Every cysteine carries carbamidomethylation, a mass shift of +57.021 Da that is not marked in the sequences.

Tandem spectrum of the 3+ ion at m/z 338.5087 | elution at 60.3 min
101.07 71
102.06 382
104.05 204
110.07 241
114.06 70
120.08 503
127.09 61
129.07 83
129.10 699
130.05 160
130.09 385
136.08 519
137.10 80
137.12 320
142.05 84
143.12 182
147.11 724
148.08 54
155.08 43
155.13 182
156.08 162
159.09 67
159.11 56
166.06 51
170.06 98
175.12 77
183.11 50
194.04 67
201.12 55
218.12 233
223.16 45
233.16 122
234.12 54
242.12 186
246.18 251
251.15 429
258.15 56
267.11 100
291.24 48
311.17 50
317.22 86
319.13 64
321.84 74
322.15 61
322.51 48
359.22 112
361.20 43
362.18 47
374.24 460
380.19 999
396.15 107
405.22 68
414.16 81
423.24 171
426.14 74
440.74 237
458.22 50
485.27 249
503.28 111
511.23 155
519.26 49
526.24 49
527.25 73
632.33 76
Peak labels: 101.07 (internal-GA-CO) | 102.06 (imm. E) | 104.05 (imm. M) | 110.07 (imm. H) | 129.07 (internal-GA) | 129.10 (y1-H2O) | 130.09 (y1-NH3) | 147.11 (y1) | 159.11 (y3^2+) | 223.16 (a2) | 246.18 (y2) | 251.15 (b2) | 267.11 (internal-HE) | 317.22 (y3) | 362.18 (b3-H2O) | 374.24 (y4) | 380.19 (b3) | 485.27 (y5-H2O) | 503.28 (y5) | 511.23 (b4)
What it could be:
- LHEMEGAVK	99%
Formula: C43H72N12O14S | Theoretical neutral mass: 1012.5012 Da | Explained intensity: 53% | Bond coverage: 7 of 8 | From protein: Myosin-11 (MYH11, P35749) | Species: Homo sapiens | Precursor neutral mass: 1012.504 Da | Stretches of unproven order: L1-H2

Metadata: Derived from Homo sapiens. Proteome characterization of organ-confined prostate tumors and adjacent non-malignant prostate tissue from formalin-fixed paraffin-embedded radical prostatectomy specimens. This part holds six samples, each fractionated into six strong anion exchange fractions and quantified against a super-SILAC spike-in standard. The sample: material: prostate tissue, FFPE radical prostatectomy; extract: whole cell protein extract, FASP digest; method: super-SILAC spike-in, SAX fractionation, Q Exactive. Proteins were cut into peptides with trypsin. Peptides were fragmented with HCD.